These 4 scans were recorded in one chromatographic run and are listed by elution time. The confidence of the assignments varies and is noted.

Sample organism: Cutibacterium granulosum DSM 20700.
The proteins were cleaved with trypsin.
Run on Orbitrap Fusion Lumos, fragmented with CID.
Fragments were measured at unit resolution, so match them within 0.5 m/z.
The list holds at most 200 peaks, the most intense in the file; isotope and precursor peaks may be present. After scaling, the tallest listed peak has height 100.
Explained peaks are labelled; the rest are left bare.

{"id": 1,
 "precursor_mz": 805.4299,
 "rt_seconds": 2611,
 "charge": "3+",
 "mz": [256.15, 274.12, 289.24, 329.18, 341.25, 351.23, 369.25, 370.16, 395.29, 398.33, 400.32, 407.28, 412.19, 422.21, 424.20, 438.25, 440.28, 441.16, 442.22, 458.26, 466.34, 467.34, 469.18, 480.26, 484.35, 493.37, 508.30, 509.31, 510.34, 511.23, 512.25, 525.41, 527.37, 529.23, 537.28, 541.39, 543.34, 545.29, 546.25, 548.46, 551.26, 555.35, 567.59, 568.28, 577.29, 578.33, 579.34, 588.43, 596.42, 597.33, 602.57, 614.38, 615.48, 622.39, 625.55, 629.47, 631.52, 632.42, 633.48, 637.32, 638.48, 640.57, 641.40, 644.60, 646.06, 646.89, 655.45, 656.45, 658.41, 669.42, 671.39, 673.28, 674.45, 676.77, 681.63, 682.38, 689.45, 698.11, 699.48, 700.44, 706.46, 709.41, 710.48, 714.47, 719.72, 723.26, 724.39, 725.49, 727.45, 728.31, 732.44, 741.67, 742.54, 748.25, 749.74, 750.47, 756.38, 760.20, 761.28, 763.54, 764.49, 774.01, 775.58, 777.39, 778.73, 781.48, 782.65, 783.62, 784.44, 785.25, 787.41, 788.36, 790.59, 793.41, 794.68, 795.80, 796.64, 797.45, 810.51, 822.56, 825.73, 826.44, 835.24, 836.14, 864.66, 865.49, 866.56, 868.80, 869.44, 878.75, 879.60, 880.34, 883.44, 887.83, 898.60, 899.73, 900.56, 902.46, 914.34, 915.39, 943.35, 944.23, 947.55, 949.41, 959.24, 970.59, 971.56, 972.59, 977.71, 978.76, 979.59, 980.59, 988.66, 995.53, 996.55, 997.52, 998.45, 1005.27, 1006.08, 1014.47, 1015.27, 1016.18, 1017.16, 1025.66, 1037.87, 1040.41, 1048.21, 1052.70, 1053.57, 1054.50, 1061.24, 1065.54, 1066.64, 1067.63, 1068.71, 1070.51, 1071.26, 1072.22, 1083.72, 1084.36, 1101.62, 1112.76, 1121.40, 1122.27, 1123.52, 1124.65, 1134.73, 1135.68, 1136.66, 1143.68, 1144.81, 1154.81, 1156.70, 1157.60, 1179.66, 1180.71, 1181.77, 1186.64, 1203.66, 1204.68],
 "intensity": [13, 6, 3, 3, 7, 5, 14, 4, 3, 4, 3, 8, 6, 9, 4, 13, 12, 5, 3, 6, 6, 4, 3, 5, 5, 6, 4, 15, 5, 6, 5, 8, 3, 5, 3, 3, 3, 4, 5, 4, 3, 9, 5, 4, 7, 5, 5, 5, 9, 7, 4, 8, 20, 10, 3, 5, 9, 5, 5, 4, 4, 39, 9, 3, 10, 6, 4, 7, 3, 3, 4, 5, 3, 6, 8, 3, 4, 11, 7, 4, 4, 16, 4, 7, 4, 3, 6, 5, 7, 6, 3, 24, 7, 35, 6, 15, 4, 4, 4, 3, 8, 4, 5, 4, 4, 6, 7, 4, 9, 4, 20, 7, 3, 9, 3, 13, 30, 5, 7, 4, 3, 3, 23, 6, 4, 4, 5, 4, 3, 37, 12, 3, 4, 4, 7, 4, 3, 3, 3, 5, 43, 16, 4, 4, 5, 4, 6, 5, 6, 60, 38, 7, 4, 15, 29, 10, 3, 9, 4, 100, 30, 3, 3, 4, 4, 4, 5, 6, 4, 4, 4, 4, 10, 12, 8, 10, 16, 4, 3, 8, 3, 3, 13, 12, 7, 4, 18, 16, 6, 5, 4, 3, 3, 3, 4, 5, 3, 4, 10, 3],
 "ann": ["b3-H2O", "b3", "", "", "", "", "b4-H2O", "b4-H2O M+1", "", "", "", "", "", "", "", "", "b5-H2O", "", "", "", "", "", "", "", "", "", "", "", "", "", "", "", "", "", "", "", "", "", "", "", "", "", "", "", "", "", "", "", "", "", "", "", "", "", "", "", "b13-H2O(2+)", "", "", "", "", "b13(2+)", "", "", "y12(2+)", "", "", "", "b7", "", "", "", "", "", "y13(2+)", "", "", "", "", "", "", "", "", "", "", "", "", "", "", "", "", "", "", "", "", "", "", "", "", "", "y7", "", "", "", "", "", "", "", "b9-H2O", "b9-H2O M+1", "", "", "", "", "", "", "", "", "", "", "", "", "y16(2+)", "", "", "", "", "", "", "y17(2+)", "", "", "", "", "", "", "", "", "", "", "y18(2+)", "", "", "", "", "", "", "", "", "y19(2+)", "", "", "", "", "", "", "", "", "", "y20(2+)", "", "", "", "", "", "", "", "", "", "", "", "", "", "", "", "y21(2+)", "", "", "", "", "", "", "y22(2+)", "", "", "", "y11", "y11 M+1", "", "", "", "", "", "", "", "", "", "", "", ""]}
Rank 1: TATIAAESGLHARPAAMFVQAATK isolated at M+1, probability 60%; TATIAAESGLHARPAAMFVQ(deam)AATK, probability 35%

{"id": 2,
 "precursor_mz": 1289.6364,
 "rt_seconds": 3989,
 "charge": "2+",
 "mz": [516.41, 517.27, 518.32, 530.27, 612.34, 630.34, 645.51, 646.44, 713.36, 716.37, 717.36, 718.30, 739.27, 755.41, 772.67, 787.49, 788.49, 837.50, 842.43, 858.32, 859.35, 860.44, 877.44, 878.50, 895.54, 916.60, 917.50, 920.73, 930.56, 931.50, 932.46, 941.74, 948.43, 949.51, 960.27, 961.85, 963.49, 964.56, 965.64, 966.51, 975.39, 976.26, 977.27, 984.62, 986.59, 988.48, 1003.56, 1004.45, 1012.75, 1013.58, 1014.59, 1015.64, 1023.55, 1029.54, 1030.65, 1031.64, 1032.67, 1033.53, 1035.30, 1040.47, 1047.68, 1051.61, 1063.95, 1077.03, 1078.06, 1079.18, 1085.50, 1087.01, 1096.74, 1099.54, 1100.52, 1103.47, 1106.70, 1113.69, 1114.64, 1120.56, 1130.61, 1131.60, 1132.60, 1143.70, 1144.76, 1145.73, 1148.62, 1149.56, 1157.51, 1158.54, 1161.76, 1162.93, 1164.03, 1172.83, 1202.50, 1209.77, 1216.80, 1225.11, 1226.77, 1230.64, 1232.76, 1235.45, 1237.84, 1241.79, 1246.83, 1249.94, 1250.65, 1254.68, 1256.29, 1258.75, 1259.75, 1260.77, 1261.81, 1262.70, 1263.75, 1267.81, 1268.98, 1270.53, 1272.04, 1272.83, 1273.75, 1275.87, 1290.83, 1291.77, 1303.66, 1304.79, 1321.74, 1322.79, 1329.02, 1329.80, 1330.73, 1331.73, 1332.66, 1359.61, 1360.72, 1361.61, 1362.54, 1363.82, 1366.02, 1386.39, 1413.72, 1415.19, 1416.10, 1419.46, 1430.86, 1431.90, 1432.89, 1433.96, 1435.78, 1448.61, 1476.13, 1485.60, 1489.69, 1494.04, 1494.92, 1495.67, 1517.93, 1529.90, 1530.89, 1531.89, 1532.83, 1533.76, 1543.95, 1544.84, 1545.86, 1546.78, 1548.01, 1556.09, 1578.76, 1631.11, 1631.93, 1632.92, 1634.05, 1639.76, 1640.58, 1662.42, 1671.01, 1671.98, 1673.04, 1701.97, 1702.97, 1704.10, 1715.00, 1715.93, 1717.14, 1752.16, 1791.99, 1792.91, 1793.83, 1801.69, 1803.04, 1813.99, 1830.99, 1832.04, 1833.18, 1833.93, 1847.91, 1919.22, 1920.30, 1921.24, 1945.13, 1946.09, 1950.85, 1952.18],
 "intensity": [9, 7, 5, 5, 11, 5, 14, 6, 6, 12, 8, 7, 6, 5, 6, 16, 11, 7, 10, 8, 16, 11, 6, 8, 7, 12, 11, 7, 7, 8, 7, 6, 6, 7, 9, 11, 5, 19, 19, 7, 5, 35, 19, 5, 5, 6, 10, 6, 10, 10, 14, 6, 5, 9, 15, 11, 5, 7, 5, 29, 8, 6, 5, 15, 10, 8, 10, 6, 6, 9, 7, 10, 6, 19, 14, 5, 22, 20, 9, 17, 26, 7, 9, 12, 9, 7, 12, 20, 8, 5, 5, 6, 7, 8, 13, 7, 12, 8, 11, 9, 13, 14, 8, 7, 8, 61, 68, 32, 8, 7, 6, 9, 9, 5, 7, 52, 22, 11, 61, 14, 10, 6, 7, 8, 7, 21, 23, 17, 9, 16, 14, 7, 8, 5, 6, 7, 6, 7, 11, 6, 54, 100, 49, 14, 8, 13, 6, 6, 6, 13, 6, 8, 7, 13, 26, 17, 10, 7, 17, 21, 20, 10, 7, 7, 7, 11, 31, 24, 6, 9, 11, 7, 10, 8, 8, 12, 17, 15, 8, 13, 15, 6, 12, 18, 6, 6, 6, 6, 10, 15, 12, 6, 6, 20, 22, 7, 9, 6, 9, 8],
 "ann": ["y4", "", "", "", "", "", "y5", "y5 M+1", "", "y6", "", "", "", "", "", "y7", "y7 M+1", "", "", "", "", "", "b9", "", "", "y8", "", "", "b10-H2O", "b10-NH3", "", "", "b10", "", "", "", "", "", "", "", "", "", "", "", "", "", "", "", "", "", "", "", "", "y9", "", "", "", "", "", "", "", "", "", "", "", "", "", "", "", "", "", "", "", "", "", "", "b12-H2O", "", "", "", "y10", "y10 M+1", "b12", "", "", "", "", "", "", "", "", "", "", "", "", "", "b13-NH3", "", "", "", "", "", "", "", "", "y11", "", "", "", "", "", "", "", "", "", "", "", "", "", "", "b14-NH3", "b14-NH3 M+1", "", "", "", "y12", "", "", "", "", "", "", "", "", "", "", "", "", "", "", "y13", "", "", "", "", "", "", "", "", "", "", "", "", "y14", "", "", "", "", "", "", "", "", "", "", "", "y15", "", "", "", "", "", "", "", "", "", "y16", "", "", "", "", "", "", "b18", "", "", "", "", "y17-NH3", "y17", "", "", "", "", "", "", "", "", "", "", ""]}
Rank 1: FTGSAGNLEATVTANN(deam)LEAAEEIVR, probability 55%; FTGSAGNLEATVTAN(deam)NLEAAEEIVR, probability 35%

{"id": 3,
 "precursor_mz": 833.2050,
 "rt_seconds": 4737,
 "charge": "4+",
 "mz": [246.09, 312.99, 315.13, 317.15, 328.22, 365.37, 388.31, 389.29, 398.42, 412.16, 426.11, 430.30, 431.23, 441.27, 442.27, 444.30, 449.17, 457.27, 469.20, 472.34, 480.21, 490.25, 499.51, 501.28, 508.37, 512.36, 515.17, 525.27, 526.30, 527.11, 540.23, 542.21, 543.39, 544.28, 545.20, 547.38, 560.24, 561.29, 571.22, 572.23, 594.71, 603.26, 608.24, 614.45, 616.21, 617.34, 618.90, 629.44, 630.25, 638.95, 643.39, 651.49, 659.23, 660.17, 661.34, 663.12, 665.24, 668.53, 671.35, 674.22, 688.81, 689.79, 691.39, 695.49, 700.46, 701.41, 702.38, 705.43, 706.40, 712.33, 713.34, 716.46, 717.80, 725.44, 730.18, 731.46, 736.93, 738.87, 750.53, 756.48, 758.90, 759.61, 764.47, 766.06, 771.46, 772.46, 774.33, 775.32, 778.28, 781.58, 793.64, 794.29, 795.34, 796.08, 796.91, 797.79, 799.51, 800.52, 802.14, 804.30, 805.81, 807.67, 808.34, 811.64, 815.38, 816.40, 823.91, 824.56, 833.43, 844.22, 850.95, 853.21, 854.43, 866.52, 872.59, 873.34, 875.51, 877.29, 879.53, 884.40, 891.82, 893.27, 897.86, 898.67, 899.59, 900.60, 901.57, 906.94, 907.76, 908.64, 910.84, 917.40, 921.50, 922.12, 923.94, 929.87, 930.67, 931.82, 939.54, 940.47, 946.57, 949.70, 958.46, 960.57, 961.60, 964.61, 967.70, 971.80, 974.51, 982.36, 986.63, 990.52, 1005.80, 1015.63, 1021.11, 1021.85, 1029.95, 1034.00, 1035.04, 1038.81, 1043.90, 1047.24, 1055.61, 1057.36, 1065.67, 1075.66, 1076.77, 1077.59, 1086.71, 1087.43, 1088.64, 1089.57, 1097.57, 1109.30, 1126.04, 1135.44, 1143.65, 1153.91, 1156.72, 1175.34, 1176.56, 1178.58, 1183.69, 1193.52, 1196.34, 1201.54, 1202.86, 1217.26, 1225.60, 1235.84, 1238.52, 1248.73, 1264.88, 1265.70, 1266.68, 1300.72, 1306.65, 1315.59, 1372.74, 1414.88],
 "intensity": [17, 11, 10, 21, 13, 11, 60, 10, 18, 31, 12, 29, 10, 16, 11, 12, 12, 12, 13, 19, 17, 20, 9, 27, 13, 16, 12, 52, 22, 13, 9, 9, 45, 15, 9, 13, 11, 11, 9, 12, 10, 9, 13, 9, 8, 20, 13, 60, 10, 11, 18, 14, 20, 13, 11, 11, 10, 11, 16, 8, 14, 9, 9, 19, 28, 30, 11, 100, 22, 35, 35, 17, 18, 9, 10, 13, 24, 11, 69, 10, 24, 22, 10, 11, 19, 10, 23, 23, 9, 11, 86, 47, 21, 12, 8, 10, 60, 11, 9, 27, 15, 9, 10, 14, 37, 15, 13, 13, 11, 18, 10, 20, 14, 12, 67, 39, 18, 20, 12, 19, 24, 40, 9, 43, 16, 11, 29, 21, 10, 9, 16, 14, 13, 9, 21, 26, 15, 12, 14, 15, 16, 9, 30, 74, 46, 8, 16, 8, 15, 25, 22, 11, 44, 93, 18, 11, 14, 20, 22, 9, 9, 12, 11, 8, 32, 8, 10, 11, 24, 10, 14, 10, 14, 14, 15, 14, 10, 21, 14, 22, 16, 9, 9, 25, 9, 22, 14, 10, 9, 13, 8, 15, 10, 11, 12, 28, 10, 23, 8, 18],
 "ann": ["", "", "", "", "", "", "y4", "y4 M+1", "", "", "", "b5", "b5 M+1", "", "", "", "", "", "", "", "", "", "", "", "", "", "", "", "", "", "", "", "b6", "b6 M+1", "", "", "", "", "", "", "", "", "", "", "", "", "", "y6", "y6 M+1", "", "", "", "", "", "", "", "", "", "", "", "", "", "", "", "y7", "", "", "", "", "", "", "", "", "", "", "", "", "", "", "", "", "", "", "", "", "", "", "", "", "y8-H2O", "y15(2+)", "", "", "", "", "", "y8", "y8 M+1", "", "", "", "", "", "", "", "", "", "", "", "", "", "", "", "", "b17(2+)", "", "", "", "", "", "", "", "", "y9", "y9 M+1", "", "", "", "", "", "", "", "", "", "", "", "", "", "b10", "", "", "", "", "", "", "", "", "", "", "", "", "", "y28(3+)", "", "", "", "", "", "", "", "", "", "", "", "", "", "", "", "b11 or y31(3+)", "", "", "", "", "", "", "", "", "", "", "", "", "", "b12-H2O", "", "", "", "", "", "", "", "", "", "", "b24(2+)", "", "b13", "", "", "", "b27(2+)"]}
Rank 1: AGSVDLPGEIFDVDTNIPLIHQVVVAQLAAAR isolated at M+1, probability 70%; AGSVDLPGEIFDVDTN(deam)IPLIHQVVVAQLAAAR, probability 20%; AGSVDLPGEIFDVDTNIPLIHQ(deam)VVVAQLAAAR, probability 5%

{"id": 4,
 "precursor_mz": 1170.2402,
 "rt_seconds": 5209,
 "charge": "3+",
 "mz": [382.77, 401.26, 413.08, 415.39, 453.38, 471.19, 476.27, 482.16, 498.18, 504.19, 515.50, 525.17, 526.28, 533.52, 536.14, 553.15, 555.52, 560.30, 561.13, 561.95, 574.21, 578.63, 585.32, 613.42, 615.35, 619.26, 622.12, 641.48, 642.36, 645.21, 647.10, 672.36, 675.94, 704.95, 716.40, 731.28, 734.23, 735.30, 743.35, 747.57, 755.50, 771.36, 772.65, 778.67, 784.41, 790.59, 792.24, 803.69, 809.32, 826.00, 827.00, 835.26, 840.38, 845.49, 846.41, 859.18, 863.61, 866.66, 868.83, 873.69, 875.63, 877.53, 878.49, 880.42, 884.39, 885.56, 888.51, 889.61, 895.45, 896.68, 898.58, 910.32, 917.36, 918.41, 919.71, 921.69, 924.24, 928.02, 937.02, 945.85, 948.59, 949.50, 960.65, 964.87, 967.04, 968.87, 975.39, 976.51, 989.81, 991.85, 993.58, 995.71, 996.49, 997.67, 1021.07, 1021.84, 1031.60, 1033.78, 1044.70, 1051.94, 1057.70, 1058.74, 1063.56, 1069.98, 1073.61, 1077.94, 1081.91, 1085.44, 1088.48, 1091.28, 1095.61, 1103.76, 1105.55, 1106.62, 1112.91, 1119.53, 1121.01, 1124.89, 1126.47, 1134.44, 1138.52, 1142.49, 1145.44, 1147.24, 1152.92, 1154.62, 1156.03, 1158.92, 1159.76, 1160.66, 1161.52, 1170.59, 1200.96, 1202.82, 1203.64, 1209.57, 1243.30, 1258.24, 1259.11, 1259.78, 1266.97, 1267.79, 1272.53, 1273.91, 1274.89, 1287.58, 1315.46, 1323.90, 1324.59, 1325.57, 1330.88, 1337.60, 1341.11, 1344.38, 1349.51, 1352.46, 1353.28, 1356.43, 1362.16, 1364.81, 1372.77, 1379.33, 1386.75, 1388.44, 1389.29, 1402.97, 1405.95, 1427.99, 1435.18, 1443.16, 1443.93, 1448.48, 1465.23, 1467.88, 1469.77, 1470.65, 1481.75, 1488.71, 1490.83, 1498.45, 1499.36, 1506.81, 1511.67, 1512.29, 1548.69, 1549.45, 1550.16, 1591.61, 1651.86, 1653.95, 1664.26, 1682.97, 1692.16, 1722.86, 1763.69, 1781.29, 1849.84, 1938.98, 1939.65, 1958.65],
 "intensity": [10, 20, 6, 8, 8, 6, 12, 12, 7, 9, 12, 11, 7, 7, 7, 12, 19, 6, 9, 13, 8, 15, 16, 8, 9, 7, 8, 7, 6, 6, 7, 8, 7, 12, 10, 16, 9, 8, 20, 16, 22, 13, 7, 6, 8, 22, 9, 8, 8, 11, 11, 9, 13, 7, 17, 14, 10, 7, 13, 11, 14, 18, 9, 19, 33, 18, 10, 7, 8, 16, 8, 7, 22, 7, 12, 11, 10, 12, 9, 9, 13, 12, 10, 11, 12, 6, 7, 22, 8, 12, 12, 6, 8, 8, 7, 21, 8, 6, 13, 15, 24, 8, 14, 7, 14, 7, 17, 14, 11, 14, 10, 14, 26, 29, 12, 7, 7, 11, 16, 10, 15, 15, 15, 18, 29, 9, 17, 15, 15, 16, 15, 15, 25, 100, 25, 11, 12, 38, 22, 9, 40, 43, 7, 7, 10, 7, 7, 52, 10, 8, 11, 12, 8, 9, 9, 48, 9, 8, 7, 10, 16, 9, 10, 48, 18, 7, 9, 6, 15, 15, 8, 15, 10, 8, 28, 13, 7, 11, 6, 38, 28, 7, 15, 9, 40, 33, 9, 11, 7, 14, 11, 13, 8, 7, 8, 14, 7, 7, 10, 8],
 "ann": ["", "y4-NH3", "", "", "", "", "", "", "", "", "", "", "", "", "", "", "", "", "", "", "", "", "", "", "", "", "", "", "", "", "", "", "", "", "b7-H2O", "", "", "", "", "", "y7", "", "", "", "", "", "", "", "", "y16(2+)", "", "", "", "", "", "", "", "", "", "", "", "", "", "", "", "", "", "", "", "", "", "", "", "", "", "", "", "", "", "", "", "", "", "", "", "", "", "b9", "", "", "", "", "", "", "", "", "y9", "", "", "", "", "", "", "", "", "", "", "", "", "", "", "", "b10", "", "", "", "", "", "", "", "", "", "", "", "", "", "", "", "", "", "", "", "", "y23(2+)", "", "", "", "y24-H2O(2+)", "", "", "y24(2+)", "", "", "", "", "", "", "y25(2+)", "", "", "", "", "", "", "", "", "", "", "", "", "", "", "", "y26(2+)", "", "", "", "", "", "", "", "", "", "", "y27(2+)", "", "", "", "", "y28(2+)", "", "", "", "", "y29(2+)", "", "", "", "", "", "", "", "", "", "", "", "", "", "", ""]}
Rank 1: LAEVTGYEIEPADDLIESSSDN(deam)GAYITVHSAIK, probability 70%